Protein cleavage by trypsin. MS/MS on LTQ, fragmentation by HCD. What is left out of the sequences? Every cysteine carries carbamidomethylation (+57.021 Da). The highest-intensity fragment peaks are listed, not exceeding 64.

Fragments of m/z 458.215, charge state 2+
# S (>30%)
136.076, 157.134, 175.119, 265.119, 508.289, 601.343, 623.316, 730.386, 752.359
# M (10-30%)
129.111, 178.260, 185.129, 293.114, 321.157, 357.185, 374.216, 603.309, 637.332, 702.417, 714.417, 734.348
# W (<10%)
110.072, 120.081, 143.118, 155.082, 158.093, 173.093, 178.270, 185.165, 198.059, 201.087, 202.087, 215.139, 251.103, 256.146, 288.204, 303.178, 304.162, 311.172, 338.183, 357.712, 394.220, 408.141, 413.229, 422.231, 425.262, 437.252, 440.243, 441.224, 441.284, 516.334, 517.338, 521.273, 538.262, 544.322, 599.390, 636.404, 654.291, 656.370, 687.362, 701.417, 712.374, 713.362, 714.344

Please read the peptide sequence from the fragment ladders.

With a charge of 2+, the precursor at m/z 458.215 amounts to 914.415 Da as a neutral molecule.

Reading the y ions from the C-terminus, with water plus a proton (19.018) as the start:
y1 175.119: +156.101 = R
y2 338.183: +163.064 = Y
y3 437.252: +99.069 = V
y4 508.289: +71.037 = A
y5 623.316: +115.027 = D
y6 752.359: +129.043 = E
Delta (MH+ - last y): 163.06 = Y

b ions: N-terminus first, starting mass one proton (1.007):
b2 293.114: +292.107 = tentatively E + Y, order unknown
b3 408.141: +115.027 = D

The peptide comes out as YEDAVYR, calculated mass 914.413 Da.

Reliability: almost certain
Identified fragments:
- imm. Y, 136.08
- y1-NH3, 158.09
- y1, 175.12
- a2, 265.12
- b2, 293.11
- y2-NH3, 321.16
- y2, 338.18
- b3, 408.14
- y3, 437.25
- y4, 508.29
- y5, 623.32
- y6-H2O, 734.35
- y6, 752.36